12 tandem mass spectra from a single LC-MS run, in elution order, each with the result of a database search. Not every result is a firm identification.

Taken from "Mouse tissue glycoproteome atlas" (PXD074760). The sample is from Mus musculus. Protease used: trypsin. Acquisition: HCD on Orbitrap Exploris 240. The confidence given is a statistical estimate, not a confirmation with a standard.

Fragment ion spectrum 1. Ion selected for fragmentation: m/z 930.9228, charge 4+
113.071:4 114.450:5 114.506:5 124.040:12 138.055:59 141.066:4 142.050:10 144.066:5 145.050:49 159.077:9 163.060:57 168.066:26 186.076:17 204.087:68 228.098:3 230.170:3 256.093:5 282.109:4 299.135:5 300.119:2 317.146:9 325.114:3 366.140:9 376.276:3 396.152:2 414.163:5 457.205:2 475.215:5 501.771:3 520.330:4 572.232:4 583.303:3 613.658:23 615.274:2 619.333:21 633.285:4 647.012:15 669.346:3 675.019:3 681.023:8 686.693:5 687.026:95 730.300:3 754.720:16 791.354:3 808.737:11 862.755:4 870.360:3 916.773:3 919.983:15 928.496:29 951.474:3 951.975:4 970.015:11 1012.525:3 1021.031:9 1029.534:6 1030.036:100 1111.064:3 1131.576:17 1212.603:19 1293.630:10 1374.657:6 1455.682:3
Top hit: [TMT6plex]-RYHSQTYGNGSK[TMT6plex] plus an N-glycan near 1865 Da; its composition is open
Match confidence: probable
Labelled peaks: 1030.036 (Y1^2) | 687.026 (Y1^3) | 204.087 (oxonium HexNAc) | 138.055 (oxonium HexNAc fragment) | 928.496 (Y0^2) | 168.066 (oxonium HexNAc-2H2O) | 619.333 (Y0^3) | 1212.603 (Y3^2) | 1131.576 (Y2^2) | 186.076 (oxonium HexNAc-H2O) | 754.720 (Y2^3) | 808.737 (Y3^3) | 1293.630 (Y4^2) | 366.140 (oxonium HexHexNAc) | 317.146 (int. SQT) | 1374.657 (Y5^2) | 299.135 (int. SQT-H2O) | 144.066 (oxonium HexNAc fragment) | 520.330 (y3) | 862.755 (Y4^3) | 583.303 (b7^2) | 376.276 (y1) | 916.773 (Y5^3) | 230.170 (intact tag) | 501.771 (b6^2)

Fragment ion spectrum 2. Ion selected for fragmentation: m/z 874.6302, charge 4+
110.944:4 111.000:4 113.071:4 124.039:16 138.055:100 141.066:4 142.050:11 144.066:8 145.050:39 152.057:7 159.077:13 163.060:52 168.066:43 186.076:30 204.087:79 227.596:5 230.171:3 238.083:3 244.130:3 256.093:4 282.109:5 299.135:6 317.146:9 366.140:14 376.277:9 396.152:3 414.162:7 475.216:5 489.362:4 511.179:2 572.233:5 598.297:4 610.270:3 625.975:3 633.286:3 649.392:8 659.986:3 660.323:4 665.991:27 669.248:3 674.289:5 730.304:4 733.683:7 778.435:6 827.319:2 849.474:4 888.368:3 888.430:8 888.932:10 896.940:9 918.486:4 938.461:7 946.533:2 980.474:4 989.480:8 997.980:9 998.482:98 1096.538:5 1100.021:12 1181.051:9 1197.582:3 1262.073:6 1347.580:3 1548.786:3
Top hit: [TMT6plex]-DNHTSC[Carbamidomethyl]AEC[Carbamidomethyl]LK[TMT6plex] plus an N-glycan near 1703 Da; its composition is open
Match confidence: probable
Labelled peaks: 138.055 (oxonium HexNAc fragment) | 998.482 (Y1^2) | 204.087 (oxonium HexNAc) | 168.066 (oxonium HexNAc-2H2O) | 186.076 (oxonium HexNAc-H2O) | 665.991 (Y1^3) | 366.140 (oxonium HexHexNAc) | 1100.021 (Y2^2) | 1181.051 (Y3^2) | 896.940 (Y0^2) | 376.277 (y1) | 144.066 (oxonium HexNAc fragment) | 649.392 (y3) | 733.683 (Y2^3) | 1262.073 (Y4^2) | 778.435 (y4) | 1096.538 (y7) | 598.297 (Y0^3) | 849.474 (y5) | 489.362 (y2) | 230.171 (intact tag) | 1197.582 (y8)

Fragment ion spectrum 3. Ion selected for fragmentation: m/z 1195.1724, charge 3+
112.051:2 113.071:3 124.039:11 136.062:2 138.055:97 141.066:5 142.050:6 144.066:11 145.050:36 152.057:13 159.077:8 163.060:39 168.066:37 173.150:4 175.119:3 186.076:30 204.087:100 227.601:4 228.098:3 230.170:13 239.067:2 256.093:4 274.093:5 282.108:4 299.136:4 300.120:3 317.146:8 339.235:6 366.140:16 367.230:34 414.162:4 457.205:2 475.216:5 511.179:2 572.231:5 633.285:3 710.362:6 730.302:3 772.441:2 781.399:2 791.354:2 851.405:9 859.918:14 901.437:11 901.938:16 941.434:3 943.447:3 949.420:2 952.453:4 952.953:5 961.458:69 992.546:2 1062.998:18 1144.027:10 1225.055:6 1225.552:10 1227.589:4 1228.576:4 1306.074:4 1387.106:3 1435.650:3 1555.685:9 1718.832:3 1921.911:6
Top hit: [TMT6plex]-HPANEC[Carbamidomethyl]APYQFR, glycosylated (about 1865 Da of glycan, composition uncertain)
Match confidence: probable
Labelled peaks: 204.087 (oxonium HexNAc) | 138.055 (oxonium HexNAc fragment) | 961.458 (Y1^2) | 168.066 (oxonium HexNAc-2H2O) | 367.230 (b1) | 186.076 (oxonium HexNAc-H2O) | 1062.998 (Y2^2) | 366.140 (oxonium HexHexNAc) | 859.918 (Y0^2) | 230.170 (intact tag) | 144.066 (oxonium HexNAc fragment) | 1144.027 (Y3^2) | 1225.552 (Y4^2 13C) | 1921.911 (Y1) | 710.362 (y5) | 339.235 (a1) | 1225.055 (Y4^2) | 1306.074 (Y5^2) | 941.434 (y7) | 1718.832 (Y0) | 175.119 (y1) | 781.399 (y6)

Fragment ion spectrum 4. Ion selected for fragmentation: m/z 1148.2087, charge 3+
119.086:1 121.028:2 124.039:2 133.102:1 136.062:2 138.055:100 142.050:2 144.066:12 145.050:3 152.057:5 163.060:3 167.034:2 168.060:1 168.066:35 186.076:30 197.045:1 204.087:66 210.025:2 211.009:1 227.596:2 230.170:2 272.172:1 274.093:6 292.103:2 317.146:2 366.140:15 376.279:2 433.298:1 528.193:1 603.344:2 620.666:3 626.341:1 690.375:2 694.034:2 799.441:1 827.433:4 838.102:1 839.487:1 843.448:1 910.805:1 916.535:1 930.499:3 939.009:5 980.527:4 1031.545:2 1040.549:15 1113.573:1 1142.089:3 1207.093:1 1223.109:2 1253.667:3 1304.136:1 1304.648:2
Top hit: [TMT6plex]-IMESHPNGTFSAK[TMT6plex], glycosylated (about 1566 Da of glycan, composition uncertain)
Match confidence: probable
Labelled peaks: 138.055 (oxonium HexNAc fragment) | 204.087 (oxonium HexNAc) | 168.066 (oxonium HexNAc-2H2O) | 186.076 (oxonium HexNAc-H2O) | 366.140 (oxonium HexHexNAc) | 1040.549 (Y1^2) | 144.066 (oxonium HexNAc fragment) | 939.009 (Y0^2) | 827.433 (b5) | 1142.089 (Y2^2) | 1223.109 (Y3^2) | 1304.648 (Y4^2 13C) | 694.034 (Y1^3) | 376.279 (y1) | 603.344 (b3) | 230.170 (intact tag) | 690.375 (b4) | 626.341 (Y0^3) | 528.193 (oxonium Hex2HexNAc) | 799.441 (a5) | 839.487 (y6) | 1113.573 (Y1+Fuc^2) | 1304.136 (Y4^2)

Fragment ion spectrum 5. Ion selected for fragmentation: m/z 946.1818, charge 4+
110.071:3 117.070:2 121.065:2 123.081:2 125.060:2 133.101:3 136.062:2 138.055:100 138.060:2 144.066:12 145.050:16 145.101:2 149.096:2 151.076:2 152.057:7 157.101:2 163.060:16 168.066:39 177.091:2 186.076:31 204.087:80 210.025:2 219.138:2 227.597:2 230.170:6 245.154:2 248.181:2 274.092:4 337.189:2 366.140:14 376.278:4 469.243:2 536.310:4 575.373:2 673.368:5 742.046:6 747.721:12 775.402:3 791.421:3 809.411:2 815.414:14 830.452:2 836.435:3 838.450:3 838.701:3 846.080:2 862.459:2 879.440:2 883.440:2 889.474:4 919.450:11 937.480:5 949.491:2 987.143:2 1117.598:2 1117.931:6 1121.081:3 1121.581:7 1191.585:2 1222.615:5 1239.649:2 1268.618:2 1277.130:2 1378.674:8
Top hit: [TMT6plex]-LMSTEASQNITYHC[Carbamidomethyl]K[TMT6plex] with an N-glycan of about 1541 Da, composition not settled
Match confidence: probable
Labelled peaks: 138.055 (oxonium HexNAc fragment) | 204.087 (oxonium HexNAc) | 168.066 (oxonium HexNAc-2H2O) | 186.076 (oxonium HexNAc-H2O) | 815.414 (Y1^3) | 366.140 (oxonium HexHexNAc) | 144.066 (oxonium HexNAc fragment) | 747.721 (Y0^3) | 1121.581 (Y0^2 13C) | 230.170 (intact tag) | 1222.615 (Y1^2) | 937.480 (y5) | 673.368 (y3) | 376.278 (y1) | 536.310 (y2) | 1121.081 (Y0^2) | 110.071 (imm. H) | 791.421 (b5) | 836.435 (y4) | 862.459 (b6) | 469.243 (y5^2) | 1191.585 (b9) | 337.189 (y3^2) | 949.491 (b7)

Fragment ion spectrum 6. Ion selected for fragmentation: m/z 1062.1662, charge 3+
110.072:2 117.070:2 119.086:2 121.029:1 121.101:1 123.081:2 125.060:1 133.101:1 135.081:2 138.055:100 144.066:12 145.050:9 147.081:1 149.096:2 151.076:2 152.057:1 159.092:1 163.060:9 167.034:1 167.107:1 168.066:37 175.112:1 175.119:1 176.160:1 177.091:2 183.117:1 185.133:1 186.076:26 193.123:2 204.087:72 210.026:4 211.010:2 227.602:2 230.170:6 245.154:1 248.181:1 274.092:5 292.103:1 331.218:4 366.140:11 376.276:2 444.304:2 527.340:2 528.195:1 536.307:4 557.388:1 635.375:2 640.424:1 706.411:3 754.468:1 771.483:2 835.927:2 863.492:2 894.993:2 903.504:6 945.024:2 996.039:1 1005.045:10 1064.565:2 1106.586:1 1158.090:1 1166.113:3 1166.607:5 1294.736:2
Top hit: [TMT6plex]-TPVLNC[Carbamidomethyl]SVAVC[Carbamidomethyl]K[TMT6plex], glycosylated (about 1378 Da of glycan, composition uncertain)
Match confidence: probable
Labelled peaks: 138.055 (oxonium HexNAc fragment) | 204.087 (oxonium HexNAc) | 168.066 (oxonium HexNAc-2H2O) | 186.076 (oxonium HexNAc-H2O) | 144.066 (oxonium HexNAc fragment) | 366.140 (oxonium HexHexNAc) | 1005.045 (Y1^2) | 230.170 (intact tag) | 903.504 (Y0^2) | 331.218 (b1) | 536.307 (y2) | 706.411 (y4) | 376.276 (y1) | 635.375 (y3) | 527.340 (b3) | 1106.586 (Y2^2) | 640.424 (b4) | 528.195 (oxonium Hex2HexNAc) | 754.468 (b5)

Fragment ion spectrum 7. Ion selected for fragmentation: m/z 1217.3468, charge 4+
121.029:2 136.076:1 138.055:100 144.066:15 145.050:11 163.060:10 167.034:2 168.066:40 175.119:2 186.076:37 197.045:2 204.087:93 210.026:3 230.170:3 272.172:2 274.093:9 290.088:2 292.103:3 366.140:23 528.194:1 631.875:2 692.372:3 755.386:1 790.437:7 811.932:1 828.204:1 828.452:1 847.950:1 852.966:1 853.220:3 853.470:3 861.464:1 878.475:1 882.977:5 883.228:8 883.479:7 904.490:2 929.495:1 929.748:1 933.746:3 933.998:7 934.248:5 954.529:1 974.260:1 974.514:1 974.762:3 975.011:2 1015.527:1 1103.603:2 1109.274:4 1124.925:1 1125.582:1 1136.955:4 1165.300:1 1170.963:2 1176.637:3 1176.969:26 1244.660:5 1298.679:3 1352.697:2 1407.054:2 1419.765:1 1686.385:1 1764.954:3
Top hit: [TMT6plex]-K[TMT6plex]TNQSC[Carbamidomethyl]ELVIDSTEK[TMT6plex]VNPSYIGR with an N-glycan of about 1541 Da, composition not settled
Match confidence: probable
Labelled peaks: 138.055 (oxonium HexNAc fragment) | 204.087 (oxonium HexNAc) | 168.066 (oxonium HexNAc-2H2O) | 186.076 (oxonium HexNAc-H2O) | 1176.969 (Y1^3) | 366.140 (oxonium HexHexNAc) | 144.066 (oxonium HexNAc fragment) | 883.228 (Y1^4 13C) | 790.437 (y12^2) | 883.479 (Y1^4 13C2) | 933.998 (Y2^4 13C) | 934.248 (Y2^4 13C2) | 882.977 (Y1^4) | 1244.660 (Y2^3) | 1109.274 (Y0^3) | 230.170 (intact tag) | 1764.954 (Y1^2) | 933.746 (Y2^4) | 974.762 (Y3^4 13C2) | 1298.679 (Y3^3) | 692.372 (y6) | 631.875 (y9^2) | 975.011 (Y3^4 13C3) | 904.490 (y14^2) | 175.119 (y1) | 1352.697 (Y4^3) | 528.194 (oxonium Hex2HexNAc) | 1419.765 (b8) | 974.514 (Y3^4 13C) | 974.260 (Y3^4) | 136.076 (imm. Y) | 847.950 (y13^2)

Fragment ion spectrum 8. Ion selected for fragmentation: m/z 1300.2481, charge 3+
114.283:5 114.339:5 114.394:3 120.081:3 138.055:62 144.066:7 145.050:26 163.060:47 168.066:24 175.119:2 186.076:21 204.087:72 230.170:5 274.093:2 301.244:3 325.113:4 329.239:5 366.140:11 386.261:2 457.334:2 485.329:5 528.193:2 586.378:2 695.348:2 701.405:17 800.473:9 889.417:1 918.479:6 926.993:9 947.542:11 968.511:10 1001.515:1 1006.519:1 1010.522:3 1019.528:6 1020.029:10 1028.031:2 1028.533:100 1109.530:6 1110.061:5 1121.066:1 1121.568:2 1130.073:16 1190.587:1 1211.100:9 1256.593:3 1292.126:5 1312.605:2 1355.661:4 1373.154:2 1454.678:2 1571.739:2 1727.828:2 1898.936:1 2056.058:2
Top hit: [TMT6plex]-VGVTDVFPNGTQFSR plus an N-glycan near 2044 Da; its composition is open, taking the precursor as the M+2 isotope peak
Match confidence: probable
Labelled peaks: 1028.533 (Y1^2) | 204.087 (oxonium HexNAc) | 138.055 (oxonium HexNAc fragment) | 168.066 (oxonium HexNAc-2H2O) | 186.076 (oxonium HexNAc-H2O) | 701.405 (b5) | 1130.073 (Y2^2) | 366.140 (oxonium HexHexNAc) | 947.542 (b7) | 800.473 (b6) | 1211.100 (Y3^2) | 926.993 (Y0^2) | 144.066 (oxonium HexNAc fragment) | 485.329 (b3) | 329.239 (b1) | 1292.126 (Y4^2) | 230.170 (intact tag) | 120.081 (imm. F) | 301.244 (a1) | 386.261 (b2) | 175.119 (y1) | 274.093 (oxonium NeuAc-H2O) | 586.378 (b4) | 457.334 (a3) | 528.193 (oxonium Hex2HexNAc) | 1373.154 (Y5^2) | 695.348 (y6) | 2056.058 (Y1) | 889.417 (y8-NH3)

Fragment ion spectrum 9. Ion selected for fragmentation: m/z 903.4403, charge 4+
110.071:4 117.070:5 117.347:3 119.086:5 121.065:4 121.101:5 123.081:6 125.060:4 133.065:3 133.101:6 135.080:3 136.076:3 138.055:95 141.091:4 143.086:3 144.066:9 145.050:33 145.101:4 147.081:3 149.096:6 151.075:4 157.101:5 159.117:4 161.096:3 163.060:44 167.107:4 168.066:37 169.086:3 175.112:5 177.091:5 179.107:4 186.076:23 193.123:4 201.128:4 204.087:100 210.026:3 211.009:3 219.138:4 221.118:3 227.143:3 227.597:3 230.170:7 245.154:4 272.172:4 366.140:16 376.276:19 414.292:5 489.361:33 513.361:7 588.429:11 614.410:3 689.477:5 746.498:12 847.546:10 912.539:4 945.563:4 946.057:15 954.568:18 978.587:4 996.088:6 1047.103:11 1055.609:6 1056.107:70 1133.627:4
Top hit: [TMT6plex]-LAVTNTTMTGTVLK[TMT6plex] carrying about 1703 Da of N-glycan of unsettled composition
Match confidence: probable
Labelled peaks: 204.087 (oxonium HexNAc) | 138.055 (oxonium HexNAc fragment) | 1056.107 (Y1^2) | 168.066 (oxonium HexNAc-2H2O) | 489.361 (y2) | 186.076 (oxonium HexNAc-H2O) | 376.276 (y1) | 954.568 (Y0^2) | 366.140 (oxonium HexHexNAc) | 746.498 (y5) | 588.429 (y3) | 847.546 (y6) | 144.066 (oxonium HexNAc fragment) | 513.361 (b3) | 230.170 (intact tag) | 414.292 (b2) | 689.477 (y4) | 978.587 (y7) | 912.539 (b7-H2O) | 614.410 (b4)

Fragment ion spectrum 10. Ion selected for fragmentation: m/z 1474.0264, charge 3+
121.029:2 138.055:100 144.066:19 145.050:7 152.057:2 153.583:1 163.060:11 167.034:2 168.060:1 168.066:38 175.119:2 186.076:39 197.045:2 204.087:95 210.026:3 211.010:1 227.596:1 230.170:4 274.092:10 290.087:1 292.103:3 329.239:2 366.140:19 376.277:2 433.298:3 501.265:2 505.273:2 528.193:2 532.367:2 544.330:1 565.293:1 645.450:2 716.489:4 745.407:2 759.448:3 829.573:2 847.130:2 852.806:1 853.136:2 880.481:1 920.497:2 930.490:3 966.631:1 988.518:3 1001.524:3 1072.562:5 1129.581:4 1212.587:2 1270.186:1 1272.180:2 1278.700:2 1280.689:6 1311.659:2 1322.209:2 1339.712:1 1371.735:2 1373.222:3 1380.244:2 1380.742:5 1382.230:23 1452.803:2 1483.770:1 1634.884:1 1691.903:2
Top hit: [TMT6plex]-VTNSNANAAGPLIVAGYNVSGSVR, glycosylated (about 1858 Da of glycan, composition uncertain), taking the precursor as the M+2 isotope peak
Match confidence: probable
Labelled peaks: 138.055 (oxonium HexNAc fragment) | 204.087 (oxonium HexNAc) | 186.076 (oxonium HexNAc-H2O) | 168.066 (oxonium HexNAc-2H2O) | 1382.230 (Y1^2) | 366.140 (oxonium HexHexNAc) | 144.066 (oxonium HexNAc fragment) | 1280.689 (Y0^2) | 1072.562 (b9) | 1129.581 (b10) | 230.170 (intact tag) | 1001.524 (b8) | 930.490 (b7) | 528.193 (oxonium Hex2HexNAc) | 175.119 (y1) | 505.273 (y5) | 1452.803 (b13) | 745.407 (b5) | 329.239 (b1) | 1339.712 (b12) | 1483.770 (Y2^2) | 544.330 (b3)

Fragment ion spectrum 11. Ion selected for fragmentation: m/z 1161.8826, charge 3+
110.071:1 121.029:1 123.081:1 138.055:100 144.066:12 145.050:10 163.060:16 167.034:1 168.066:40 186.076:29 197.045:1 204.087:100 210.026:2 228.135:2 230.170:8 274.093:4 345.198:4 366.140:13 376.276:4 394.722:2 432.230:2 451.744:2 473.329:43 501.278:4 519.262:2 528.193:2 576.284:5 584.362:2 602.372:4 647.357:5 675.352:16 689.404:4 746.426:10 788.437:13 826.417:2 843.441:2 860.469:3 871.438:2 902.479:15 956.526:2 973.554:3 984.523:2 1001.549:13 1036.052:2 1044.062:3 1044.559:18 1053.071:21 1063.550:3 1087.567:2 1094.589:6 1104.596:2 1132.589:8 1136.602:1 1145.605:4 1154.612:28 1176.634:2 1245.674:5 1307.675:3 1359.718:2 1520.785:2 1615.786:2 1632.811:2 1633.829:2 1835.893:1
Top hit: [TMT6plex]-DSSGVINVMLNGSEPK[TMT6plex] plus an N-glycan near 1379 Da; its composition is open
Match confidence: probable
Labelled peaks: 204.087 (oxonium HexNAc) | 138.055 (oxonium HexNAc fragment) | 473.329 (y2) | 168.066 (oxonium HexNAc-2H2O) | 186.076 (oxonium HexNAc-H2O) | 1154.612 (Y1^2) | 1053.071 (Y0^2) | 675.352 (b5) | 902.479 (b7) | 1001.549 (b8) | 366.140 (oxonium HexHexNAc) | 788.437 (b6) | 144.066 (oxonium HexNAc fragment) | 746.426 (y5) | 1132.589 (b9) | 230.170 (intact tag) | 647.357 (a5) | 1245.674 (b10) | 576.284 (b4) | 602.372 (y3) | 345.198 (b1) | 689.404 (y4) | 376.276 (y1) | 973.554 (y7) | 860.469 (y6) | 584.362 (y3-H2O) | 843.441 (y6-NH3) | 1104.596 (y8) | 519.262 (b3) | 1359.718 (b11) | 1615.786 (b14-NH3) | 984.523 (b8-NH3) | 1087.567 (y8-NH3) | 1632.811 (b14) | 228.135 (int. IN) | 528.193 (oxonium Hex2HexNAc) | 432.230 (b2) | 956.526 (y7-NH3)

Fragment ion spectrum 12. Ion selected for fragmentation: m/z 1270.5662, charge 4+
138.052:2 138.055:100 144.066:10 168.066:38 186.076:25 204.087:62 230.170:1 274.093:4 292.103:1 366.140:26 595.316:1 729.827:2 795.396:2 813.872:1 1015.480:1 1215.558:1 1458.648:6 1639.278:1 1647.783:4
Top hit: unknown